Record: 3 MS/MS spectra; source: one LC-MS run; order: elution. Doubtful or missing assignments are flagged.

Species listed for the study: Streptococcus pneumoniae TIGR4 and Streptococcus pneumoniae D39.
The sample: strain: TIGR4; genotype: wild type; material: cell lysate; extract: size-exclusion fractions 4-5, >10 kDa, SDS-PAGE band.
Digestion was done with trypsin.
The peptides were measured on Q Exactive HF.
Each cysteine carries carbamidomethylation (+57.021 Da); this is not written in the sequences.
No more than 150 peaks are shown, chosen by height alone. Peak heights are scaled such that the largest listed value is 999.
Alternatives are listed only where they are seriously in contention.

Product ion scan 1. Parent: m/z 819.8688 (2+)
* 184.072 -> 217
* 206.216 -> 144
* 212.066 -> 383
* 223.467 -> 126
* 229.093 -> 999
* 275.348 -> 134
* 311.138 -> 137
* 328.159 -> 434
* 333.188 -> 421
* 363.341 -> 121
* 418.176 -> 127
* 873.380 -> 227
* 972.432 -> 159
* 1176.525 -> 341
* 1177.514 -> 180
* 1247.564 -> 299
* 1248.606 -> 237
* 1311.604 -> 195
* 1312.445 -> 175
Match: NNVAGFVNNM(+15.99)NDGTR
Chance of being right: 60%
Not ruled out: anything else - 40%
Fragment ions: b2-NH3 = 212.066, b2 = 229.093, b3-NH3 = 311.138, b3 = 328.159, y3 = 333.188, y8-CH4SO = 873.380

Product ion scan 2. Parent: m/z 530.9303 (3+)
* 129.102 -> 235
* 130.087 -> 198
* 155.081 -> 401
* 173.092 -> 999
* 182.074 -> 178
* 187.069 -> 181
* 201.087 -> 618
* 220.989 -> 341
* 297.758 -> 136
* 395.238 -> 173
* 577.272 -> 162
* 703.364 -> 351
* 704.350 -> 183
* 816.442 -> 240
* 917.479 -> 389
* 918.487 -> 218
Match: AEADTSVTLGNHTFK
Chance of being right: 90%
Not ruled out: nothing close
Fragment ions: y1-H2O = 129.102, y1-NH3 = 130.087, a2 = 173.092, b2 = 201.087, y6 = 703.364, y7 = 816.442, y8 = 917.479, y8 13C = 918.487

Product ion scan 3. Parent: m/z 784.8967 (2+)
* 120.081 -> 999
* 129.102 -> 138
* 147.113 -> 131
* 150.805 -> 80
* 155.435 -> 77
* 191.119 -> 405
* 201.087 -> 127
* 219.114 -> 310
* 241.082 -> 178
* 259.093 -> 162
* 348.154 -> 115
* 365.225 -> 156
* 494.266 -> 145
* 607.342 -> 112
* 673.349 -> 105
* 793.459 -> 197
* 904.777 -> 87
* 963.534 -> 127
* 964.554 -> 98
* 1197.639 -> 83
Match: FAEEEGLSVLEAFK
Chance of being right: 99%
Not ruled out: nothing close
Fragment ions: imm(F) = 120.081, y1-H2O = 129.102, y1 = 147.113, a2 = 191.119, int(AE) = 201.087, b2 = 219.114, int(EE-H2O) = 241.082, int(EE) = 259.093, b3 = 348.154, y3 = 365.225, y4 = 494.266, y5 = 607.342, y7 = 793.459, y9 = 963.534